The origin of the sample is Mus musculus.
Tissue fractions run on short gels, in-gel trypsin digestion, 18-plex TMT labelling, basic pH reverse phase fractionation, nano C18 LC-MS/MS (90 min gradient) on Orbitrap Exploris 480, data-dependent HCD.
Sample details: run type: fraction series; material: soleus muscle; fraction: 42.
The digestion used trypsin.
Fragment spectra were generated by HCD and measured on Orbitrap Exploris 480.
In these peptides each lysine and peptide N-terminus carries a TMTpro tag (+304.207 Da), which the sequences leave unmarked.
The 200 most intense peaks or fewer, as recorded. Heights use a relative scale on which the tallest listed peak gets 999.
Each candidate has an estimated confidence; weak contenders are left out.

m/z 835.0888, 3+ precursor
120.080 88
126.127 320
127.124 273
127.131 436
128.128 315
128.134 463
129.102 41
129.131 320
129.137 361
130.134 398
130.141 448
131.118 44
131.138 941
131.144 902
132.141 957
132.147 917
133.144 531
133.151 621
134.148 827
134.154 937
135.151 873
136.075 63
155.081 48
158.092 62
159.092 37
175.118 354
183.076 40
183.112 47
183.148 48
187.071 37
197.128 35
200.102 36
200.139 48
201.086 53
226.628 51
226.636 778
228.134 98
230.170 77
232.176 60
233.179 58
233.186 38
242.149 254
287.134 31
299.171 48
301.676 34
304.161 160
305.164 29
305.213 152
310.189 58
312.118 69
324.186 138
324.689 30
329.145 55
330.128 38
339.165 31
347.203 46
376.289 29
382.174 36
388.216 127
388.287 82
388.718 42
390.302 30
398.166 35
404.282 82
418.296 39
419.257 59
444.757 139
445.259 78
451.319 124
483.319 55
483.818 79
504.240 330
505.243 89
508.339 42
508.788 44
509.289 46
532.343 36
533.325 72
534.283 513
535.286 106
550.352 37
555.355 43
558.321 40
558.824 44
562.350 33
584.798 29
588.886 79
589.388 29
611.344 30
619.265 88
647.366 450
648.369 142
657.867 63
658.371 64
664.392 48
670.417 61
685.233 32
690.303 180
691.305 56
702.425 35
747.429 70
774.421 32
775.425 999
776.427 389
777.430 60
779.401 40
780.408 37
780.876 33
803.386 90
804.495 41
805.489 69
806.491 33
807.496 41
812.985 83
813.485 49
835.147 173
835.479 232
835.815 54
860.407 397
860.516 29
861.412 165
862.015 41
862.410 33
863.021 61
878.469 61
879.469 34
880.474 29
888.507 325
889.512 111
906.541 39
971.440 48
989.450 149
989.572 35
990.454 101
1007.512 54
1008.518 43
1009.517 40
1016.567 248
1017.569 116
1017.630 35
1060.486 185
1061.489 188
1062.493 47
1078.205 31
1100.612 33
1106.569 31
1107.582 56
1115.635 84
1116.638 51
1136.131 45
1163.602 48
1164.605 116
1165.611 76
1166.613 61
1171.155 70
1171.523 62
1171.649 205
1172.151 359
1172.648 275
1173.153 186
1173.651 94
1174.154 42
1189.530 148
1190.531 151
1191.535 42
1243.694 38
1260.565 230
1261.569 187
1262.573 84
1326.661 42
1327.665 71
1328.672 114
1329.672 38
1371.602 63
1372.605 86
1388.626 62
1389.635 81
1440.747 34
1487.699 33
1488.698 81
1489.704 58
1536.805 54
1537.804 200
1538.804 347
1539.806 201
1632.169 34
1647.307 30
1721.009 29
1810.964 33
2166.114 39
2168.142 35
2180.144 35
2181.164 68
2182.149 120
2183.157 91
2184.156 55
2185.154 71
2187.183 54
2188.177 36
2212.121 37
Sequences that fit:
#1 NDLQLQVQAEAEGLADAEER (0.99)
PTMs: only the fixed ones
Chemical formula: C98[13C]7H172N28[15N]2O40
Calculated monoisotopic mass: 2502.2523 Da
Intensity explained: 69%
Backbone bonds with an ion: 18 of 19
Protein match: Myosin-2 (Myh2, G3UW82)
Species: Mus musculus
Fragment matches: 126.13 tag reporter | 127.12 tag reporter | 127.13 tag reporter | 128.13 tag reporter | 128.13 tag reporter | 129.13 tag reporter | 129.14 tag reporter | 130.13 tag reporter | 130.14 tag reporter | 131.14 tag reporter | 131.14 tag reporter | 132.14 tag reporter | 132.15 tag reporter | 133.14 tag reporter | 133.15 tag reporter | 134.15 tag reporter | 134.15 tag reporter | 135.15 tag reporter | 158.09 y1-NH3 | 175.12 y1 | 183.08 AE-H2O internal | 187.07 EG internal | 200.10 QA internal | 200.14 QV-CO internal | 201.09 AE internal | 228.13 QV internal | 242.15 LQ internal | 287.13 y2-NH3 | 299.17 VQA internal | 304.16 y2 | 305.16 y2 M+1 | 305.21 tag ion | 312.12 EAE-H2O internal | 329.15 QAE internal | 330.13 EAE internal | 419.26 b1 | 504.24 y4 | 505.24 y4 M+1 | 534.28 b2 | 535.29 b2 M+1 | 619.27 y5 | 647.37 b3 | 648.37 b3 M+1 | 690.30 y6 | 691.31 y6 M+1 | 747.43 a4 | 775.43 b4 | 776.43 b4 M+1 | 777.43 b4 M+2 | 803.39 y7 | 860.41 y8 | 860.52 a5 | 861.41 y8 M+1 | 862.41 y8 M+2 | 888.51 b5 | 889.51 b5 M+1 | 971.44 y9-H2O | 989.45 y9 | 990.45 y9 M+1 | 1016.57 b6 | 1017.57 b6 M+1 | 1060.49 y10 | 1061.49 y10 M+1 | 1062.49 y10 M+2 | 1115.64 b7 | 1116.64 b7 M+1 | 1171.52 y11-H2O | 1189.53 y11 | 1190.53 y11 M+1 | 1191.54 y11 M+2 | 1243.69 b8 | 1260.57 y12 | 1261.57 y12 M+1 | 1262.57 y12 M+2 | 1371.60 y13-NH3 | 1372.61 y13-NH3 M+1 | 1388.63 y13 | 1389.64 y13 M+1 | 1487.70 y14